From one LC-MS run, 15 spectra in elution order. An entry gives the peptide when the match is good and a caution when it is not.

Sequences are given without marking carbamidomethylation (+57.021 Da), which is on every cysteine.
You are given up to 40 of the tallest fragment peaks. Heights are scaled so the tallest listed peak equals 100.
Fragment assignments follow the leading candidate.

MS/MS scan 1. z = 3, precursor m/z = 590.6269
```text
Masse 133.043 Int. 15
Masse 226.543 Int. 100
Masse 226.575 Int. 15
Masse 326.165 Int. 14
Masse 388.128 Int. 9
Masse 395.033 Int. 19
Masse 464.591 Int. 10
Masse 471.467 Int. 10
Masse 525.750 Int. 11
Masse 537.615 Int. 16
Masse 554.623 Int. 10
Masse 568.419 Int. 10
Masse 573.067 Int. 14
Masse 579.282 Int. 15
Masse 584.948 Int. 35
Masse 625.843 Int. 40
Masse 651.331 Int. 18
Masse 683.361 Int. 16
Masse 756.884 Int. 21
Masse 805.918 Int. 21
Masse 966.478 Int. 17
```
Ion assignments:
m/z 625.843: y11 2+
m/z 584.948: prec-NH3 3+
m/z 756.884: y13 2+
m/z 651.331: y6
m/z 966.478: y9
m/z 683.361: y12 2+
m/z 133.043: a1
m/z 326.165: y6 2+
Top hit: CPFDKRPFAPGQHGR
Estimated probability: 90%
Matched intensity: 40%; Bond coverage: 5 of 14; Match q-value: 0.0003; Taxon: Fervidobacterium changbaicum

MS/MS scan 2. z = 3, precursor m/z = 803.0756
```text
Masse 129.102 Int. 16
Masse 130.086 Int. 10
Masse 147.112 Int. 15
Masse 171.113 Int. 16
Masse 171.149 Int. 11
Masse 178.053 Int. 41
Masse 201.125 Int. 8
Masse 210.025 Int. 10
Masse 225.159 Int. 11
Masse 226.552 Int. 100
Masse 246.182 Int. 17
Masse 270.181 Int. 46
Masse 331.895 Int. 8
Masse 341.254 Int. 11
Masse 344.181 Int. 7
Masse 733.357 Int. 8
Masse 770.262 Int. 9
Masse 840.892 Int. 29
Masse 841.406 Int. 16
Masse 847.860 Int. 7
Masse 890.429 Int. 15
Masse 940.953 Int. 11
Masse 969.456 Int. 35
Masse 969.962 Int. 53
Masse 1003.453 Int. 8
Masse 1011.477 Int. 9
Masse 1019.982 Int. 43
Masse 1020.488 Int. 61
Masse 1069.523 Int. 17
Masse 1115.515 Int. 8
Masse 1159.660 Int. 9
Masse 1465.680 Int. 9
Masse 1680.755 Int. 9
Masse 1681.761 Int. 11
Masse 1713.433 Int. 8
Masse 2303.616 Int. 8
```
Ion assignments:
m/z 1020.488: y19 2+ 13C
m/z 969.962: y18 2+ 13C
m/z 270.181: b3
m/z 1019.982: y19 2+
m/z 969.456: y18 2+
m/z 840.892: y15 2+
m/z 246.182: y2
m/z 1069.523: y20 2+
m/z 171.113: b2
m/z 129.102: y1-H2O
m/z 890.429: y16 2+
m/z 147.112: y1
m/z 1681.761: y15 13C
m/z 940.953: y17 2+
m/z 130.086: y1-NH3
m/z 1465.680: y13
m/z 1680.755: y15
m/z 1011.477: y19-NH3 2+
m/z 201.125: VT internal
m/z 733.357: y13 2+
Top hit: IGVVTGTVSQGEDEYRGAENVVK
Estimated probability: 90%
Matched intensity: 62%; Bond coverage: 10 of 22; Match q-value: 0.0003; Taxon: Fervidobacterium changbaicum

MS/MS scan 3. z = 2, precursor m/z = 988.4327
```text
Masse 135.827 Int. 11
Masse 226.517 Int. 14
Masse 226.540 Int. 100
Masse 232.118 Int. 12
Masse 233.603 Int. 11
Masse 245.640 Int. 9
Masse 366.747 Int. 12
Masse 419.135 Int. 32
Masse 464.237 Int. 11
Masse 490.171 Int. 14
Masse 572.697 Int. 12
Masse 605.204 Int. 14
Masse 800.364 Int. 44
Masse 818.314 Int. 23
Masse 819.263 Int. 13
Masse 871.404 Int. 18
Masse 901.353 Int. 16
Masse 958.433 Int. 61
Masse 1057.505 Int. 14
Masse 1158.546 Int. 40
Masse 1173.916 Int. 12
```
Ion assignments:
m/z 958.433: y9
m/z 800.364: y7
m/z 1158.546: y11
m/z 419.135: b3
m/z 818.314: b7
m/z 871.404: y8
m/z 901.353: b8-H2O
m/z 490.171: b4
m/z 605.204: b5
m/z 1057.505: y10
Top hit: [Gln->pyro-Glu]-QCFADNVTVSAPNNDNAR
Estimated probability: 90%
Matched intensity: 56%; Bond coverage: 8 of 17; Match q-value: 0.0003; Taxon: Fervidobacterium changbaicum

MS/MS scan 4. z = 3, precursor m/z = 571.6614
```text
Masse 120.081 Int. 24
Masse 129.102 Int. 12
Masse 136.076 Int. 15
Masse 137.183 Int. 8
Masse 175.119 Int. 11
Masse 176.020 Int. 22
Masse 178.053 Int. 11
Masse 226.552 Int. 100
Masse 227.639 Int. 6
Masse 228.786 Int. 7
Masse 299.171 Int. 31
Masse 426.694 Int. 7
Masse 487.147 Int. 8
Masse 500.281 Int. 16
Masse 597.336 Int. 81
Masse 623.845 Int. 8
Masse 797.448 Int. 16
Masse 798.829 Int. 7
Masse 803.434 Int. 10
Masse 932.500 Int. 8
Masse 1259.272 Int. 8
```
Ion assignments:
m/z 597.336: y5
m/z 299.171: y5 2+
m/z 120.081: immonium F
m/z 500.281: y4
m/z 797.448: y7
m/z 175.119: y1
m/z 803.434: b9
Top hit: TGKVGFVGGLSIPPVER
Estimated probability: 90%
Matched intensity: 45%; Bond coverage: 5 of 16; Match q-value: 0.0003; Taxon: Fervidobacterium changbaicum

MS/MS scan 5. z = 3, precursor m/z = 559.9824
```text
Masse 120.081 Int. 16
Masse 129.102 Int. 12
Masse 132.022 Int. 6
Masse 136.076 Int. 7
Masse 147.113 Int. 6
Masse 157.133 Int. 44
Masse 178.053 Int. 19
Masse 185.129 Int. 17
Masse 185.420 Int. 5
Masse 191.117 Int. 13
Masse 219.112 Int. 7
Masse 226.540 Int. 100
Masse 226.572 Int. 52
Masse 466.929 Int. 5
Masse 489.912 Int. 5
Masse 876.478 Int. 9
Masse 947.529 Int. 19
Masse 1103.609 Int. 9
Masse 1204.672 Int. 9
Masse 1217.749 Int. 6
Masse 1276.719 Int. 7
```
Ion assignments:
m/z 157.133: a2
m/z 947.529: y8
m/z 185.129: b2
m/z 120.081: immonium F
m/z 129.102: y1-H2O
m/z 1204.672: y11
m/z 876.478: y7
m/z 1103.609: y10
m/z 147.113: y1
Top hit: AIAFATGVALTRPDFK
Estimated probability: 90%
Matched intensity: 38%; Bond coverage: 6 of 15; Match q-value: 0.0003

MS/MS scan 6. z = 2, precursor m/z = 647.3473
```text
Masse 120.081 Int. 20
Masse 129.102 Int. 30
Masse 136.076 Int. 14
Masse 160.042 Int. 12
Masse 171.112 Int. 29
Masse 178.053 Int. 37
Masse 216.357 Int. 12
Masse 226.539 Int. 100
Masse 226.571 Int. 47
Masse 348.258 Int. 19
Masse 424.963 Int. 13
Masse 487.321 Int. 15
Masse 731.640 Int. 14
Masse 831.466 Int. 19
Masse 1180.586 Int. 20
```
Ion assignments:
m/z 129.102: y1-H2O
m/z 171.112: b2
m/z 1180.586: y10
m/z 831.466: y7
m/z 487.321: y4
m/z 136.076: immonium Y
Top hit: IGEYNVMINLK
Estimated probability: 90%
Matched intensity: 32%; Bond coverage: 4 of 10; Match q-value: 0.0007; Taxon: Fervidobacterium changbaicum

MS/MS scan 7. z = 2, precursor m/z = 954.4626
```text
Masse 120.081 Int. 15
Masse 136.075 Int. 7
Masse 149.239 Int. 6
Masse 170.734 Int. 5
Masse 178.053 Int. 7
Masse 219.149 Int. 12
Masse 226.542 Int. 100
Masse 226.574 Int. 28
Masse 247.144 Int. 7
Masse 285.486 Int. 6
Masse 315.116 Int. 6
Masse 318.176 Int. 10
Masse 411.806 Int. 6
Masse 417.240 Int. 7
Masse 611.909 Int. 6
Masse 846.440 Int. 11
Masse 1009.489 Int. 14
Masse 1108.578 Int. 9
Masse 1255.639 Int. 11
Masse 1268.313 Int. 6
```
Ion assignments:
m/z 120.081: immonium F
m/z 1009.489: y10
m/z 219.149: a2
m/z 846.440: y9
m/z 1255.639: y12
m/z 318.176: y4
m/z 1108.578: y11
m/z 417.240: y5
m/z 247.144: b2
m/z 136.075: immonium Y
Top hit: FVENYFVYSDVQVGGGK
Estimated probability: 90%
Matched intensity: 37%; Bond coverage: 7 of 16; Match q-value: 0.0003

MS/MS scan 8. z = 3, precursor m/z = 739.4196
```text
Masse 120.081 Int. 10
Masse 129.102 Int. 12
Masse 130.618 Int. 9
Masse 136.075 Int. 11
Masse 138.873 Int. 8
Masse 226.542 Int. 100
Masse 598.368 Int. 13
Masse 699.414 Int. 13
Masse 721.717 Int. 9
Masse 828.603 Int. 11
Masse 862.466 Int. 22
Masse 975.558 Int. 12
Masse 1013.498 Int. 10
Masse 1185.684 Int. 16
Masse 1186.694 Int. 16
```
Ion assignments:
m/z 862.466: y7
m/z 1186.694: y10 13C
m/z 1185.684: y10
m/z 699.414: y6
m/z 598.368: y5
m/z 975.558: y8
m/z 136.075: immonium Y
m/z 120.081: immonium F
Top hit: FQKLASENLPLIYTVNPLR
Estimated probability: 90%
Matched intensity: 41%; Bond coverage: 5 of 18; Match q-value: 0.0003; Taxon: Fervidobacterium changbaicum

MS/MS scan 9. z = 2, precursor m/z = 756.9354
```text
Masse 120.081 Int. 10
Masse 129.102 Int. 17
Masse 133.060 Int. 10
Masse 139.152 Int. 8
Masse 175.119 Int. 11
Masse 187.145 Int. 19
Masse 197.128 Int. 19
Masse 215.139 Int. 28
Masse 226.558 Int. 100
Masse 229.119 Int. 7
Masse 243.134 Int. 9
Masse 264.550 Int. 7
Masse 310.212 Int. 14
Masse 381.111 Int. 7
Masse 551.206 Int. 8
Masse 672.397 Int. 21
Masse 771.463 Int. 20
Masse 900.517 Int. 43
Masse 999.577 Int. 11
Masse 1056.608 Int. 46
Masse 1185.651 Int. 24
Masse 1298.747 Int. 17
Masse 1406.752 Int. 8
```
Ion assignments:
m/z 1056.608: y10
m/z 900.517: y8
m/z 215.139: b2
m/z 1185.651: y11
m/z 672.397: y6
m/z 771.463: y7
m/z 197.128: b2-H2O
m/z 187.145: a2
m/z 1298.747: y12
m/z 310.212: b3-H2O
m/z 175.119: y1
m/z 999.577: y9
m/z 243.134: LE internal
m/z 229.119: VE internal
Top hit: LTLEGVEVVAVVER
Estimated probability: 99%
Matched intensity: 62%; Bond coverage: 8 of 13; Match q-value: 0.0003; Taxon: Fervidobacterium changbaicum

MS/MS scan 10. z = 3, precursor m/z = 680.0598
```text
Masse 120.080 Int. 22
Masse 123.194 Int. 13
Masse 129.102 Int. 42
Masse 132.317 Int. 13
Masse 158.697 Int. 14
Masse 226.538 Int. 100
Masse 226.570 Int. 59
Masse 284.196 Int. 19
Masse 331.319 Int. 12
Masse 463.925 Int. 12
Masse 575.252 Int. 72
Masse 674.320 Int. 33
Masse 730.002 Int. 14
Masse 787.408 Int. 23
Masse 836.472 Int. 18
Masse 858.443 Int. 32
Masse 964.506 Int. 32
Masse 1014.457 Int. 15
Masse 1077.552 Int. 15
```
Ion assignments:
m/z 575.252: y6
m/z 674.320: y7
m/z 858.443: y9
m/z 787.408: y8
m/z 284.196: ALV internal
Top hit: VIKELGGVSIAIALVGGDNGR
Estimated probability: 60%

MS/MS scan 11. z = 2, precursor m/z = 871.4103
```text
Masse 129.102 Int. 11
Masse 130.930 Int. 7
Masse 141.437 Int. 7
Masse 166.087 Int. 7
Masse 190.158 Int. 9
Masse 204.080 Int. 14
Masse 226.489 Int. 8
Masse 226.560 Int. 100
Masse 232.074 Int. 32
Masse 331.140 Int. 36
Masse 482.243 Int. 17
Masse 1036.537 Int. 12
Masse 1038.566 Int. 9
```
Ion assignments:
m/z 331.140: b3
m/z 232.074: b2
m/z 482.243: y4
m/z 204.080: a2
m/z 1036.537: y9
m/z 129.102: y1-H2O
Top hit: CAVVM[Oxidation]EGPWTIGFMK
Estimated probability: 90%
Matched intensity: 45%; Bond coverage: 4 of 14; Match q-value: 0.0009; Taxon: Fervidobacterium changbaicum

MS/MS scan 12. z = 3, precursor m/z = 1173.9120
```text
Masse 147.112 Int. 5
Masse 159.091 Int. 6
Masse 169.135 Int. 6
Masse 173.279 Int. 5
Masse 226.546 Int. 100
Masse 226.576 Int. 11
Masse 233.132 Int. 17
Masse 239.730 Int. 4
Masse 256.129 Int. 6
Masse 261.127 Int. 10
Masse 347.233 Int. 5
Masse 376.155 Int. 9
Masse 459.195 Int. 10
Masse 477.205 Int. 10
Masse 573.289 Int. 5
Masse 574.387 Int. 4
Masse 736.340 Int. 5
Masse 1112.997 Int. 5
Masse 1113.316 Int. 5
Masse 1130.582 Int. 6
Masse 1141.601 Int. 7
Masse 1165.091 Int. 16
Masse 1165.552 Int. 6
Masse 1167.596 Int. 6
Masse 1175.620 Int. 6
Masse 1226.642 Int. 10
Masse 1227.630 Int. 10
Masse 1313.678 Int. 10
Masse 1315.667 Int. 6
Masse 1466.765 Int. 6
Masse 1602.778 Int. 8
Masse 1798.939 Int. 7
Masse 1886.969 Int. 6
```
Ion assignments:
m/z 233.132: a2
m/z 477.205: b4
m/z 261.127: b2
m/z 1313.678: y11
m/z 459.195: b4-H2O
m/z 1226.642: y10
m/z 376.155: b3
m/z 1602.778: y14
m/z 1798.939: y16
m/z 256.129: ASP internal
m/z 159.091: immonium W
m/z 347.233: y3
m/z 147.112: y1
m/z 574.387: y5
Top hit: M[Oxidation]IDTLFNGLAVEQWSPVSMASPYYNDKVTVK
Estimated probability: 90%
Matched intensity: 34%; Bond coverage: 10 of 30; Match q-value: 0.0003; Taxon: Fervidobacterium changbaicum

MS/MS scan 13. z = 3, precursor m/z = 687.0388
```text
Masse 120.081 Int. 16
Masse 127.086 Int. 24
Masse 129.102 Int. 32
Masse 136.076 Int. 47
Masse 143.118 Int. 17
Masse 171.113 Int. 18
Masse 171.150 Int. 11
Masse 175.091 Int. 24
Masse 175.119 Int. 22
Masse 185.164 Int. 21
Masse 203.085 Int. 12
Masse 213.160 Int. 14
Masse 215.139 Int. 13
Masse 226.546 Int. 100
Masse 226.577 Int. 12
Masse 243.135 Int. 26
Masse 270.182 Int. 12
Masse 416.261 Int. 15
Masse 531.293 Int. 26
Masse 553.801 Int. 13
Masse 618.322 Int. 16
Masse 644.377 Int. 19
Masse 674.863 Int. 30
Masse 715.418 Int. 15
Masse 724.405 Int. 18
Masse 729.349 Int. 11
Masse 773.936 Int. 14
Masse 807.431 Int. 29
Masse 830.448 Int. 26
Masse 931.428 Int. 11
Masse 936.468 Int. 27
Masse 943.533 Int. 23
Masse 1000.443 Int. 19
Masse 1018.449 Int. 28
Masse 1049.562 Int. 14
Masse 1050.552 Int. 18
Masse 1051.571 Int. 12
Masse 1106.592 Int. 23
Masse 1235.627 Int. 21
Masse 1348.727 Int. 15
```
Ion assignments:
m/z 175.091: a2
m/z 175.119: y1
m/z 120.081: immonium F
m/z 203.085: b2
Top hit: AMIELFNAQNEIQVIGIR
Estimated probability: 60%

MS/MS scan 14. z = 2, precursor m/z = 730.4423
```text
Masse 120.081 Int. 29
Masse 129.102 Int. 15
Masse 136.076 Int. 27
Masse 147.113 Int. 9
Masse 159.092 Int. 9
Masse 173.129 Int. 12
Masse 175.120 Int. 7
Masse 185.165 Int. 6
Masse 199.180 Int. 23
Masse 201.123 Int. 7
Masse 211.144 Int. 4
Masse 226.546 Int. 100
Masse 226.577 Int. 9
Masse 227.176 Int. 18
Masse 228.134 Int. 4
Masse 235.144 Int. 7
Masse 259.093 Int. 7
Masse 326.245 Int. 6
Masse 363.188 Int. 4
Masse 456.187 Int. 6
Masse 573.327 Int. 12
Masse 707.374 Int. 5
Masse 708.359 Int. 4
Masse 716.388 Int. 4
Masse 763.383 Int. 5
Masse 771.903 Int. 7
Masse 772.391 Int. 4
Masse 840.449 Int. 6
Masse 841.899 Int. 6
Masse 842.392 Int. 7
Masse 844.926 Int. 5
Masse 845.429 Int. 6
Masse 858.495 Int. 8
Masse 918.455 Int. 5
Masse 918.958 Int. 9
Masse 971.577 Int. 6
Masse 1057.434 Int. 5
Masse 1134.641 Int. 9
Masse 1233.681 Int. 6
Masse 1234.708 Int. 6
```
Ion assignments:
m/z 136.076: immonium Y
m/z 199.180: a2
m/z 227.176: b2
m/z 129.102: y1-H2O
m/z 1134.641: y9
m/z 147.113: y1
m/z 858.495: y7
m/z 971.577: y8
m/z 326.245: b3
Top hit: LIVYLNLEEILK
Estimated probability: 90%
Matched intensity: 28%; Bond coverage: 5 of 11; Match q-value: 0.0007

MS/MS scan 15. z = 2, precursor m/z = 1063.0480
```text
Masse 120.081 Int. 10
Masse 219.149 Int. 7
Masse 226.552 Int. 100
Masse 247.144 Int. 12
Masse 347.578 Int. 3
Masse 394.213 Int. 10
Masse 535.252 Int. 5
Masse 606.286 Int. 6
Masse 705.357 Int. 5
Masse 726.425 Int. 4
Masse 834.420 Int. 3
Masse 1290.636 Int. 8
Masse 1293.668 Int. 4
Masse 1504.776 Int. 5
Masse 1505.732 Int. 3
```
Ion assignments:
m/z 247.144: b2
m/z 394.213: b3
m/z 120.081: immonium F
m/z 1290.636: y11
m/z 219.149: a2
m/z 606.286: y5
m/z 705.357: y6
m/z 1504.776: y13
m/z 535.252: y4
Top hit: FVFVQTIDEVLEVALCDK
Estimated probability: 90%
Matched intensity: 37%; Bond coverage: 7 of 17; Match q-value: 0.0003

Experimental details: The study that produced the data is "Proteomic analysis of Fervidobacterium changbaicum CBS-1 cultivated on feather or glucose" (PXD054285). Sampled organism(s): Fervidobacterium changbaicum. Comparative shotgun proteomics of the thermophilic bacterium Fervidobacterium changbaicum CBS-1 grown anaerobically on chicken feather or glucose as sole carbon source. Cellular proteome and exoproteome were analysed to find enzymes involved in feather keratin degradation. Recorded for this sample: strain: CBS-1; genome: CP026721. The enzyme used for digestion was trypsin. Acquisition instrument: Orbitrap Exploris 480.